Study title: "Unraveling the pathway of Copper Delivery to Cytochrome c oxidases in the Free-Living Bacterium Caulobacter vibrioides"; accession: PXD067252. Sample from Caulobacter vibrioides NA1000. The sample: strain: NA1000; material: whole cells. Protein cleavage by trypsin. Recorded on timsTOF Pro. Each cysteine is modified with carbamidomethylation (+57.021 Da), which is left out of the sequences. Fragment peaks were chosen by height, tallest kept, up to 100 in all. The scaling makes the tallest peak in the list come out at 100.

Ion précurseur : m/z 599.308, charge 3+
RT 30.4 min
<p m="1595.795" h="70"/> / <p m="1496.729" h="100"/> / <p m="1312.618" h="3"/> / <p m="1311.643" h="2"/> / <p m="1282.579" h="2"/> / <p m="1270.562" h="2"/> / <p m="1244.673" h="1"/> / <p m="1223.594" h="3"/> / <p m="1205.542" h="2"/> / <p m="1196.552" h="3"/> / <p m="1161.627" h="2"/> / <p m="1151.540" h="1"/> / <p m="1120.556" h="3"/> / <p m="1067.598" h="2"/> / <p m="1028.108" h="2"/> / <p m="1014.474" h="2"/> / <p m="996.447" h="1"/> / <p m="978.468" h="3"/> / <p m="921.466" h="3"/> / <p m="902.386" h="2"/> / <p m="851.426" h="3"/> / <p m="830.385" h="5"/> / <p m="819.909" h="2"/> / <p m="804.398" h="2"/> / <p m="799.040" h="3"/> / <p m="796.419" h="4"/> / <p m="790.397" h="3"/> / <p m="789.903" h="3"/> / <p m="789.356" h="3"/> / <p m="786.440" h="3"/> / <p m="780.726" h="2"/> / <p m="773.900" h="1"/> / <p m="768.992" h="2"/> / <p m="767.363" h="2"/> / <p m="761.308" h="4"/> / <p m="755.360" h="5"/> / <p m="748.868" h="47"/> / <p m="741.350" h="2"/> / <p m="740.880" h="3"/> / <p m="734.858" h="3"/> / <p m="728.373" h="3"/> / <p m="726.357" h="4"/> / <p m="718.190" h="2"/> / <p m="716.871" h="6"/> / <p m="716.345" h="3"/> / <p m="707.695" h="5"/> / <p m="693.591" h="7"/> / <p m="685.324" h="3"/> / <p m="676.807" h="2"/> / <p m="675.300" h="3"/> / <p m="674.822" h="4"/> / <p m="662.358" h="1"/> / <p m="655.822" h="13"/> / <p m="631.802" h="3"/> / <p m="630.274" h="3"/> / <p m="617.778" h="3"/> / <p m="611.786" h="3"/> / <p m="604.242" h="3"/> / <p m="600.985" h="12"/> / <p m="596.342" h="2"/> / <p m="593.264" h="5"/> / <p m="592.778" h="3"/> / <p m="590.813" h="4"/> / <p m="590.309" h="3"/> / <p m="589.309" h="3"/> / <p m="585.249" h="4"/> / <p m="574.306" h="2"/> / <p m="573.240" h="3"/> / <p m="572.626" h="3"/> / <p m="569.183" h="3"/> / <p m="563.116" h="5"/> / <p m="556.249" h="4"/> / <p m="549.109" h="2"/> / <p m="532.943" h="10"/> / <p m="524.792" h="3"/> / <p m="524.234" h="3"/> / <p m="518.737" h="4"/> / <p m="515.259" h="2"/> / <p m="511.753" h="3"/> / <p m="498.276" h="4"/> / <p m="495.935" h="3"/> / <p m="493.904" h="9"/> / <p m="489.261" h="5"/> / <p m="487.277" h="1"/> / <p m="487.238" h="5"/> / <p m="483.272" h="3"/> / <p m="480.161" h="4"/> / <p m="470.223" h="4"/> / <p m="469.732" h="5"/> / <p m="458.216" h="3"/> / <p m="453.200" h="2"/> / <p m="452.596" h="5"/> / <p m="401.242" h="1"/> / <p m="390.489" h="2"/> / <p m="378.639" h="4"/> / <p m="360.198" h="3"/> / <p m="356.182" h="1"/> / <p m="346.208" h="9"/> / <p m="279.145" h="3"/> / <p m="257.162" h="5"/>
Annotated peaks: 346.208 y3, 483.272 y4, 596.342 y5, 498.276 y8(2+), 655.822 y11(2+), 1496.729 y12, 748.868 y12(2+), 1595.795 y13, 257.162 y2-18, 489.261 y8-18(2+), 524.792 y9-18(2+), 589.309 y10-18(2+)
Proposed sequence: SLVWDEAENRIHAQK (99%)
Calculated mass: 1794.9013 Da
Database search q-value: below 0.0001